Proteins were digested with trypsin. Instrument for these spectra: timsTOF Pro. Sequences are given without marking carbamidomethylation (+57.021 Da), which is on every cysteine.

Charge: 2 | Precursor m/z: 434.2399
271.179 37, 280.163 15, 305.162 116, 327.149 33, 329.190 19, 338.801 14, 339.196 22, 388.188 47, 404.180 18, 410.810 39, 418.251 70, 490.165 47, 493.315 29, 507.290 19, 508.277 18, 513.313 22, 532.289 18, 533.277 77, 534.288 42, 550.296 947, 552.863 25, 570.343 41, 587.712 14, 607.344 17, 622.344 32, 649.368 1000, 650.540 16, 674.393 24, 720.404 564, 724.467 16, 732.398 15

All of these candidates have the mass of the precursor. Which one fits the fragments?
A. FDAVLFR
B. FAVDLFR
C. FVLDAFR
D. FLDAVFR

Final answer: B, FAVDLFR. Matched ions (b and y): 1 for A, 3 for B, 1 for C and 1 for D.

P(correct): 98%
Fragment matches: y4 = 550.296; y5 = 649.368; y6 = 720.404; y2-NH3 = 305.162; y3-NH3 = 418.251; y4-H2O = 532.289; y4-NH3 = 533.277